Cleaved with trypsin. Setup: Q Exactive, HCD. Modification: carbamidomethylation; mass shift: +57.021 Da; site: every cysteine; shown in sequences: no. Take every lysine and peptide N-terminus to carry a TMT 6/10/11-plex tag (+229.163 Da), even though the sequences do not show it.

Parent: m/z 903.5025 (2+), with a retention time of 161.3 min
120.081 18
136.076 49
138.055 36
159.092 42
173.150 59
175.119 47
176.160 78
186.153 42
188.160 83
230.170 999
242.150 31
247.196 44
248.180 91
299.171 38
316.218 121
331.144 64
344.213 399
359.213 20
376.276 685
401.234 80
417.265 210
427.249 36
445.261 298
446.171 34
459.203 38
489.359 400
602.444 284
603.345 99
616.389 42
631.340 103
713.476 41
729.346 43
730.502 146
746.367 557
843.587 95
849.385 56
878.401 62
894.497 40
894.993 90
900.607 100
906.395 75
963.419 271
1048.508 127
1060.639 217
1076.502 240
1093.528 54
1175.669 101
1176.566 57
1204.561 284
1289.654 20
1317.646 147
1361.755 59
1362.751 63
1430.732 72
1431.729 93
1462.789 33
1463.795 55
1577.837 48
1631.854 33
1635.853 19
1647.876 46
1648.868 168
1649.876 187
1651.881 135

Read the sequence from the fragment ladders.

Given a precursor m/z of 903.5025 and a charge of 2+, the neutral mass equals 1804.990 Da.

y-ion series, C-terminus onward, starting at 19.018 (water plus a proton):
y1 376.276: +357.258 = K(+229.16)
y2 489.359: +113.083 = L/I
y3 602.444: +113.085 = L/I
y4 730.502: +128.058 = Q
y5 843.587: +113.085 = L/I
y6 900.607: +57.020 = G
y7 1060.639: +160.032 = C(+57.02)
y8 1175.669: +115.030 = D
y9 1361.755: +186.086 = W
y10 1462.789: +101.034 = T
From the end of the y ladder to the whole peptide (MH+): 343.21 = N with the terminal +229.16

With a proton (1.007) as the starting point, the b ladder from the N-terminus reads:
b1 344.213: +343.206 = N with the terminal +229.16
b2 445.261: +101.048 = T
b3 631.340: +186.079 = W
b4 746.367: +115.027 = D
b5 906.395: +160.028 = C(+57.02)
b6 963.419: +57.024 = G
b7 1076.502: +113.083 = L/I
b8 1204.561: +128.059 = Q
b9 1317.646: +113.085 = L/I
b10 1430.732: +113.086 = L/I
From the final b ion to the full peptide (MH+, water subtracted): 357.26 = K(+229.16)

Calculated mass 1804.991 Da; matched peptide NTWDCGLQILK. Caveat: nothing in these steps tells L from I.

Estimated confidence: almost certain, 99%
Fragment matches:
- 376.276: y1+
- 489.359: y2+
- 602.444: y3+
- 730.502: y4+
- 843.587: y5+
- 900.607: y6+
- 1060.639: y7+
- 1175.669: y8+
- 1361.755: y9+
- 1462.789: y10+
- 344.213: b1+
- 445.261: b2+
- 631.340: b3+
- 746.367: b4+
- 906.395: b5+
- 963.419: b6+
- 1076.502: b7+
- 1204.561: b8+
- 1317.646: b9+
- 1430.732: b10+
- 713.476: y4-NH3+
- 427.249: b2-H2O+
- 729.346: b4-NH3+
- 316.218: a1+
- 417.265: a2+
- 603.345: a3+
- 878.401: a5+
- 1048.508: a7+
- 1176.566: a8+
- 1289.654: a9+
- 894.497: precursor-H2O++
- 894.993: precursor-NH3++
- 242.150: LQ internal
- 299.171: GLQ internal
- 331.144: CGL internal
- 446.171: DCGL internal
- 459.203: CGLQ internal
- 159.092: immonium W
- 230.170: cleaved tag
- 1362.751: y9+ isotope
- 1431.729: b10+ isotope
- 1463.795: y10+ isotope